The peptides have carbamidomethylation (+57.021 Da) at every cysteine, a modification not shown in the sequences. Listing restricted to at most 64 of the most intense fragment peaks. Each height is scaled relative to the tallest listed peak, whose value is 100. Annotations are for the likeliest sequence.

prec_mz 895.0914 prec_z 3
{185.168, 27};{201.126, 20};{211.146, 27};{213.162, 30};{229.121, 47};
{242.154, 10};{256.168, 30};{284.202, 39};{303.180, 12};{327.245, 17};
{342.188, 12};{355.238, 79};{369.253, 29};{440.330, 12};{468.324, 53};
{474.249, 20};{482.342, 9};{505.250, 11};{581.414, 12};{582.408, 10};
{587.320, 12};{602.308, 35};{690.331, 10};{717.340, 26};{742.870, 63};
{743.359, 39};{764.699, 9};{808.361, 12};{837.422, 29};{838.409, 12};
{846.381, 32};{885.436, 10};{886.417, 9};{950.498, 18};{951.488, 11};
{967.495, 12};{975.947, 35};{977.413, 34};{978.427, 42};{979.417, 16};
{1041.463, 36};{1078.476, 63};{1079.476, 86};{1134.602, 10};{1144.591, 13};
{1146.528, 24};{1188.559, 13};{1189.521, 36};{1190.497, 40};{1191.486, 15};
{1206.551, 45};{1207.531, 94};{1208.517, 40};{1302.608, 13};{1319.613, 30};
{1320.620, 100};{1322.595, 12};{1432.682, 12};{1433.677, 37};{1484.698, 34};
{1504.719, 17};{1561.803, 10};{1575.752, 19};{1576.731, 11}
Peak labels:
303.180  y2
690.331  y5
837.422  y6
950.498  y7
1144.591  y9
1484.698  y12
742.870  y12(2+)
975.947  y16(2+)
1041.463  y17(2+)
1146.528  y19(2+)
764.699  y19(3+)
229.121  b2
602.308  b5
201.126  a2
Proposed sequence: VEYPIMYSTDPENGHIFNCIQR [90%]
Mods: only the fixed ones; Formula: C118H175N31O37S2; Calculated mass: 2682.2207 Da; Precursor mass error: +11.8 ppm; Share of listed intensity explained: 22%; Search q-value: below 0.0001; Protein match: Glutathione S-transferase 3, mitochondrial (MGST3, O14880); Protein positions: 38-59; Taxon: Homo sapiens; Observed mass: 2682.252 Da

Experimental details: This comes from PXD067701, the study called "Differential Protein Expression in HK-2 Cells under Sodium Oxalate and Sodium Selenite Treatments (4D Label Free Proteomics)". Taxonomy: Homo sapiens. Sample conditions: strain: HK-2; material: cells; treatment: sodium oxalate. Digestion enzyme: trypsin. Spectra were recorded on Q Exactive using HCD fragmentation.